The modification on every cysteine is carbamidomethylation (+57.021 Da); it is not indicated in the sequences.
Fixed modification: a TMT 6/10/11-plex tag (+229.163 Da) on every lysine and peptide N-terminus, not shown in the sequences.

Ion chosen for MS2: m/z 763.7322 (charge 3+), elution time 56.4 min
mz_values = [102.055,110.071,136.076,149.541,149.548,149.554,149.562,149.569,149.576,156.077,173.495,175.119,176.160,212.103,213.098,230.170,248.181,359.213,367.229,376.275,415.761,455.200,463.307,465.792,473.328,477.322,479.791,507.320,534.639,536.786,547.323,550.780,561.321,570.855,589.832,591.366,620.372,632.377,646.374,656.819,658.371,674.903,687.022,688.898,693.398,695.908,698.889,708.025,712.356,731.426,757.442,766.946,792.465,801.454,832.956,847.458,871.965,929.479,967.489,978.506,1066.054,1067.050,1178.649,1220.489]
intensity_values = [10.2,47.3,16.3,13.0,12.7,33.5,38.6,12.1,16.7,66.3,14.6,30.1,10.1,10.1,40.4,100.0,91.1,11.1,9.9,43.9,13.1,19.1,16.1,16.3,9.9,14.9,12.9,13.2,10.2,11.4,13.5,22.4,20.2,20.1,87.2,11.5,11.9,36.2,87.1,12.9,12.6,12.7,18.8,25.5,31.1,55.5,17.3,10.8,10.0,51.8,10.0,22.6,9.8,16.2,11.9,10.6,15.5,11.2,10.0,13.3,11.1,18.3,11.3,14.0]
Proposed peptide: KEGGQYGLVAACAAGGQGH
Match probability: 0.99
Mods: only the fixed ones | Formula: C92[13C]8H159N27[15N]2O30S | Bond coverage: 11 of 18 | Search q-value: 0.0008 | Cleavage: one end was not made by the enzyme | Residues the ladder does not order: K1-G4, C12-A14, G15-Q17
Annotated peaks: 102.06 is imm E; 110.07 is imm H; 136.08 is imm Y; 156.08 is y1; 213.10 is y2; 230.17 is intact tag; 415.76 is b4(2+); 455.20 is y5; 479.79 is b5(2+); 561.32 is b6(2+); 589.83 is b7(2+); 646.37 is b8(2+); 695.91 is b9(2+); 731.43 is b10(2+); 766.95 is b11(2+); 1178.65 is b7

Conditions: Biological source: Sus scrofa domesticus. Protein cleavage by trypsin. Peptides were fragmented with HCD and the spectra were recorded on Orbitrap Fusion.